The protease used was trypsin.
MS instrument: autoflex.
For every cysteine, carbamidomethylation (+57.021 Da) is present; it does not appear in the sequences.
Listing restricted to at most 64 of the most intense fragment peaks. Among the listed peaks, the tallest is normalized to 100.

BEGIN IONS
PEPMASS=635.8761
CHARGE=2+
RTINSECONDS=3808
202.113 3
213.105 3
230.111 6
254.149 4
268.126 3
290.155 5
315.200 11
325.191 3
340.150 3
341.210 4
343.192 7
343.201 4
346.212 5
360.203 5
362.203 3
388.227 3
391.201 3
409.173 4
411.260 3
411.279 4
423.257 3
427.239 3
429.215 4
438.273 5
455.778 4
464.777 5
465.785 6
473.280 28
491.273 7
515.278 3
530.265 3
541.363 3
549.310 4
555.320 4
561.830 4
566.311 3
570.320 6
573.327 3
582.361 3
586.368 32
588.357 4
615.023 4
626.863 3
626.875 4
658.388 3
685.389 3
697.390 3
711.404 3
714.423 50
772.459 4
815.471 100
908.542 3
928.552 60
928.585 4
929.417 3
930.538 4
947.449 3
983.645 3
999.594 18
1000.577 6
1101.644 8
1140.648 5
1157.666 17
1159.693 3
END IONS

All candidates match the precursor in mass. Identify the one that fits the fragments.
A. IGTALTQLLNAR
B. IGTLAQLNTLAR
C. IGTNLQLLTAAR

A, that is, IGTALTQLLNAR.

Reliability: high, 99%
Peak identities:
| m/z | ion |
|---|---|
| 254.149 | b3-18 |
| 315.200 | a4 |
| 325.191 | b4-18 |
| 343.201 | b4 |
| 360.203 | y3 |
| 438.273 | b5-18 |
| 455.778 | y8-18^2+ |
| 464.777 | y8^2+ |
| 473.280 | y4 |
| 570.320 | y11-18^2+ |
| 586.368 | y5 |
| 626.875 | precursor-18^2+ |
| 685.389 | b7 |
| 697.390 | y6-17 |
| 714.423 | y6 |
| 815.471 | y7 |
| 928.552 | y8 |
| 999.594 | y9 |
| 1140.648 | y11-17 |
| 1157.666 | y11 |